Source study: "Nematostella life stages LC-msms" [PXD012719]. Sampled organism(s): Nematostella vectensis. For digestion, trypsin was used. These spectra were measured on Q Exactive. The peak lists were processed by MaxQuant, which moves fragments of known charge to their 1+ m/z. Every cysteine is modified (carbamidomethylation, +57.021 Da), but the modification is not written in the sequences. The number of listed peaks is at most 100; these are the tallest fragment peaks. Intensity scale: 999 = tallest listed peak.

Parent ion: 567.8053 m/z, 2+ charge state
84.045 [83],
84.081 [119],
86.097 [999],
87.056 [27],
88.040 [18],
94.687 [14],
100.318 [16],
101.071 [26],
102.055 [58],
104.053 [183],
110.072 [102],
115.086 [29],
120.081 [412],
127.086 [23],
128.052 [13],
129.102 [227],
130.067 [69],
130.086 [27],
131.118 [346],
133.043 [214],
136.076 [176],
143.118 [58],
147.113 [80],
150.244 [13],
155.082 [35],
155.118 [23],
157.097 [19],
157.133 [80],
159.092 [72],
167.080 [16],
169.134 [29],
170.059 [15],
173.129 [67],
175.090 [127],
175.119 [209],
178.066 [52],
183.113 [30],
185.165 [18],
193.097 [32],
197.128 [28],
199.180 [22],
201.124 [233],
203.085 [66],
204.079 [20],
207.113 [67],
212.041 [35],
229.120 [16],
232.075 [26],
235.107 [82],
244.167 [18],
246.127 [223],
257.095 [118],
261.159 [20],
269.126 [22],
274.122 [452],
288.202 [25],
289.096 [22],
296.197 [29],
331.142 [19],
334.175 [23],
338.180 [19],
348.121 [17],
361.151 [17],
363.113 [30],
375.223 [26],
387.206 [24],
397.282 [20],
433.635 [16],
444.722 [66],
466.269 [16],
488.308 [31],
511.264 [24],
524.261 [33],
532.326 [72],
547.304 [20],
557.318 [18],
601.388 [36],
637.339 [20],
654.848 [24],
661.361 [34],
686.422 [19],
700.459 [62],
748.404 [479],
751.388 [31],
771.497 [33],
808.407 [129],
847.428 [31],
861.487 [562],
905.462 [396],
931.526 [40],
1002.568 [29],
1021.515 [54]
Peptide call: LCISEMIIR
Conf.: 99%
Modifications: only the fixed ones
Chemical formula: C48H87N13O14S2
Theoretical neutral mass: 1133.5937 Da
Explained intensity: 49%
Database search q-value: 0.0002
From protein: Clu domain-containing protein (NEMVEDRAFT_v1g60050, A7RFD0)
Residues: 740-748
Organism: Nematostella vectensis
Observed mass: 1133.596 Da
Fragment annotation: Imm-L/I = 86.097; y7 = 861.487; y6 = 748.404; b2 = 274.122; int IS = 201.124; a2 = 246.127; Imm-C(cam) = 133.043; y1 = 175.119; Imm-M = 104.053; Imm-E-H2O = 84.045; y4 = 532.326; int IS-CO = 173.129; Imm-E = 102.055; y8 = 1021.515; int IS-H2O = 183.113; y2 = 288.202; b3 = 387.206; y8²⁺ = 511.264; int SEM = 348.121; int CIS = 361.151